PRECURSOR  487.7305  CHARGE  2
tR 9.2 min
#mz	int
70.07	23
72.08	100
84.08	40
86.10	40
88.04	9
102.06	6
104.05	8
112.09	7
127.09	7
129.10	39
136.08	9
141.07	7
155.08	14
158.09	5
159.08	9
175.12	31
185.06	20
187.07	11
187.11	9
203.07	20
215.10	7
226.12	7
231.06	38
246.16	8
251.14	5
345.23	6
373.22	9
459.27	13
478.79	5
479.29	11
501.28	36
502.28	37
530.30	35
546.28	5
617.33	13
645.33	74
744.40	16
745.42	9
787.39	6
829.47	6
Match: DDVDANVAR, 99%
Mods: none
Calculated monoisotopic mass: 973.4465 Da
Mass error: -0.0 ppm
Intensity explained: 52%
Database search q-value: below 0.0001
Protein match: Lipoprotein (MXAN_6381, Q1CYL8)
Protein positions: 306-314
Species: Myxococcus xanthus
Measured neutral mass: 973.446 Da
Stretches of unproven order: none
Peak identities: 72.08 is immonium V; 645.33 is y6; 231.06 is b2; 530.30 is y5; 175.12 is y1; 203.07 is a2; 744.40 is y7; 459.27 is y4; 187.07 is internal DA; 88.04 is a1; 159.08 is internal DA-28; 187.11 is internal DV-28; 246.16 is y2; 215.10 is internal DV; 112.09 is immonium R-17; 345.23 is y3; 158.09 is y1-17

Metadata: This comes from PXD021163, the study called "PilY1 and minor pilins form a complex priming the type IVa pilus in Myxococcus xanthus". Sample from Myxococcus xanthus DK 1622. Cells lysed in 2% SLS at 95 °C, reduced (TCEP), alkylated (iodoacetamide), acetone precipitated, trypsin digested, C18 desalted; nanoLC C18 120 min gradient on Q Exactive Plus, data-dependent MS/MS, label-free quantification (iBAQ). Experimental condition: strain: DK1622 derivative. Digestion protease: trypsin.